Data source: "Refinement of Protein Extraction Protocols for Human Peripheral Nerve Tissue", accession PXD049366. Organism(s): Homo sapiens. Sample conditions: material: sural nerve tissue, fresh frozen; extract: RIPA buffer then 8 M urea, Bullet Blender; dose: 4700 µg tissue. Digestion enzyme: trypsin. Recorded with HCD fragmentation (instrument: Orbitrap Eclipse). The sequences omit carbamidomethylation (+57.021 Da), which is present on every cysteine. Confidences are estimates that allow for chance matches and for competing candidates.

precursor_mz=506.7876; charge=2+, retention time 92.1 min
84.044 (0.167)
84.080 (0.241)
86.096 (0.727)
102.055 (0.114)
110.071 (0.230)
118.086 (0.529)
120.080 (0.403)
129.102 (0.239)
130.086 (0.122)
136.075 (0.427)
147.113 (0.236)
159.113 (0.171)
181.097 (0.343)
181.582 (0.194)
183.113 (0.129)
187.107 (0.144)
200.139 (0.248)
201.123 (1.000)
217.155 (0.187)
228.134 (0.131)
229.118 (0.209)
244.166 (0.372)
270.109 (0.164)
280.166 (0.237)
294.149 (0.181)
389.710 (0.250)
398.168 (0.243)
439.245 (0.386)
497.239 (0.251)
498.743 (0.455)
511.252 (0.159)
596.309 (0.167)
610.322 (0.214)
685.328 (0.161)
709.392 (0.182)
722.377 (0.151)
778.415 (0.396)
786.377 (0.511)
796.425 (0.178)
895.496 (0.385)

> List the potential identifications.
- IPGDQVVSVV (0.99)

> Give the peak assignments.
y1 118.086
y2 217.155
b5 511.252
b6 610.322
b7 709.392
b8 796.425
b9 895.496
b8-H2O 778.415
PGD internal 270.109
PGDQ internal 398.168
PGDQV internal 497.239
PGDQVV internal 596.309
immonium Q-NH3 84.044
immonium L/I 86.096

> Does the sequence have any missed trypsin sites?
Count: 0.

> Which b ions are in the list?
b5, b6, b7, b8 and b9.

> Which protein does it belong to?
Basement membrane-specific heparan sulfate proteoglycan core protein (HSPG2, P98160), residues 126 to 135.

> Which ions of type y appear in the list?
y1 and y2.